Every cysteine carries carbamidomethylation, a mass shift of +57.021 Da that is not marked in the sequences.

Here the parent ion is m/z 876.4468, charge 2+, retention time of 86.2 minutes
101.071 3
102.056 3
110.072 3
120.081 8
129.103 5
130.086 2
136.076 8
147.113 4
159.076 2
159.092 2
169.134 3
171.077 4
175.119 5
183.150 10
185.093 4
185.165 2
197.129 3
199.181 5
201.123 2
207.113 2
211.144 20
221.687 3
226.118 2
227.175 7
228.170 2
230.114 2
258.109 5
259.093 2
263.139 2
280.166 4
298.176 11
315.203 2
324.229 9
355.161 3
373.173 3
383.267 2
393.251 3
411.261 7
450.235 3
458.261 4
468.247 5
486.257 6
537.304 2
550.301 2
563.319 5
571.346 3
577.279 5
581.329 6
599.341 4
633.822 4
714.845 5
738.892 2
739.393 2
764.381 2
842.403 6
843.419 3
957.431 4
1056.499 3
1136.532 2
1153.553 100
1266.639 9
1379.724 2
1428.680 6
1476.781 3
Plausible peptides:
* STSPLLPVDYEEFVR	0.99
Theoretical neutral mass: 1750.8778 Da; Error: +0.7 ppm; Cleavages seen: 9 of 14; Species: Homo sapiens; Observed mass: 1750.879 Da; Order not fixed by the main ion series: S1-S3, Y10-E11, E12-V14
Annotation: 102.056 (immonium E); 120.081 (immonium F); 136.076 (immonium Y); 169.134 (internal PV-CO); 171.077 (b2-H2O); 175.119 (y1); 183.150 (internal PL-CO); 185.093 (internal SP); 197.129 (internal PV); 199.181 (internal LL-CO); 211.144 (internal PL); 227.175 (internal LL); 258.109 (b3-H2O); 259.093 (internal EE); 280.166 (internal SPL-H2O); 298.176 (internal SPL); 324.229 (internal PLL); 355.161 (b4-H2O); 373.173 (b4); 411.261 (internal SPLL); 458.261 (a5); 468.247 (b5-H2O); 486.257 (b5); 550.301 (y4); 571.346 (a6); 577.279 (y9^2); 581.329 (b6-H2O); 599.341 (b6); 633.822 (y10^2); 738.892 (y12^2); 739.393 (y12^2 iso1); 842.403 (y6); 957.431 (y7); 1056.499 (y8); 1136.532 (y9-NH3); 1153.553 (y9); 1266.639 (y10); 1379.724 (y11); 1476.781 (y12)

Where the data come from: Sample: Homo sapiens. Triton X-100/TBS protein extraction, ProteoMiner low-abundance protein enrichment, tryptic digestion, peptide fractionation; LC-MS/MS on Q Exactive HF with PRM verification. Sample conditions: material: kidney tissue; method: LC-MS/MS, Q Exactive HF. Fragmentation | HCD.